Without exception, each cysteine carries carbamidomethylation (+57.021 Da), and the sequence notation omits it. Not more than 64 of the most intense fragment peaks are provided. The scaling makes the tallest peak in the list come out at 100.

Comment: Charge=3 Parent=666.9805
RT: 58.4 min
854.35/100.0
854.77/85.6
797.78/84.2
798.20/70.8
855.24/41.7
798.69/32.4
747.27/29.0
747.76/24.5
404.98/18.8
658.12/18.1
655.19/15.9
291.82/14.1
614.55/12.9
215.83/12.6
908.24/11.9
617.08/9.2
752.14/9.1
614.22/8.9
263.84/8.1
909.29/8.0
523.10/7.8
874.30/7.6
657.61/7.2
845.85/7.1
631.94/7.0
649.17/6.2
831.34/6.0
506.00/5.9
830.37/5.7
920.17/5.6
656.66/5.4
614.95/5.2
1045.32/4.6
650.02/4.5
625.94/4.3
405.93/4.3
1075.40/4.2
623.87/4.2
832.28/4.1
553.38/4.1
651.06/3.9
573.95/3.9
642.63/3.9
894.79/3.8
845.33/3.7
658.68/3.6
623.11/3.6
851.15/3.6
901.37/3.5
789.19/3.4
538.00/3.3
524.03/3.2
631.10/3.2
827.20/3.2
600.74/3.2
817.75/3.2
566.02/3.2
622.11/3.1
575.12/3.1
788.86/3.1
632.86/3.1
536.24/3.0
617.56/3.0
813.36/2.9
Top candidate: CMITYPSTHGVFEETVK
Match probability: 99%
PTMs: only the fixed ones
Molecular formula: C88H135N21O28S2
Calculated monoisotopic mass: 1997.9227 Da
Precursor mass error: -1.5 ppm
Matched intensity: 39%
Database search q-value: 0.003
Measured neutral mass: 1997.920 Da
Termini: one end was not made by the enzyme
Fragment ions: a2 at 263.84, b2 at 291.82, b3 at 404.98, b3 M+1 at 405.93, b4 at 506.00, y9^2 at 523.10, y11^2 at 617.08, y13^2 at 747.27, y6 at 752.14, y14^2 at 797.78, y7 at 851.15, y15^2 at 854.35, y8 at 908.24, y8 M+1 at 909.29, y9 at 1045.32

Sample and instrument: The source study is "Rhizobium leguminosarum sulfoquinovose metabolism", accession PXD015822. Material from Rhizobium cf. leguminosarum was analysed. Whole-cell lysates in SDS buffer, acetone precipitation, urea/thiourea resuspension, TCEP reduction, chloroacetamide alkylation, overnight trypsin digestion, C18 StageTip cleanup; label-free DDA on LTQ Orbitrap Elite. Sample details: material: whole cell lysate; treatment: sulfoquinovose. Proteins were proteolysed with trypsin. Setup: LTQ Orbitrap Elite, CID. The fragment scans are low resolution (about ±0.5 m/z).